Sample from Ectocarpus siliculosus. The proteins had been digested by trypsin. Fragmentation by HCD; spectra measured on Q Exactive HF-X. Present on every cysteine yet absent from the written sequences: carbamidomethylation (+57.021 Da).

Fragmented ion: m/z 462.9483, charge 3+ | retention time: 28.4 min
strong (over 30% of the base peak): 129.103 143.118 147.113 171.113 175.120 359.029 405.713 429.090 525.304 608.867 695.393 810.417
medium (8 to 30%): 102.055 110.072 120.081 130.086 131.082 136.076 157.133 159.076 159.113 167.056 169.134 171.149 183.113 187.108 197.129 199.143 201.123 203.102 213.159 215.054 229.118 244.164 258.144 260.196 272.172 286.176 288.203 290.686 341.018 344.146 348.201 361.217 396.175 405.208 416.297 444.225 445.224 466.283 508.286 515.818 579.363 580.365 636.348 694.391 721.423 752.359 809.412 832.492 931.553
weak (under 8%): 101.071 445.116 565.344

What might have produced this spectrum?
GLSVVVSKKDNIK [secure]

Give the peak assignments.
a2 at 143.118; y1-H2O at 129.103; y11 2+ at 608.867; y1 at 147.113; b2 at 171.113; y1-NH3 at 130.086; y9 2+ at 515.818; y7 at 832.492; SVV internal at 286.176; y8 at 931.553; y8 2+ at 466.283; b3 at 258.144; y2 at 260.196; y10 2+ at 565.344
Likely co-fragmented peptide: LDDYKLR, 2+, precursor 461.75. Ions: y1 at 175.120; b2 at 229.118; y2 at 288.203; b3 at 344.146; y3 at 416.297; y4 at 579.363; y5 at 694.391; y6 at 809.412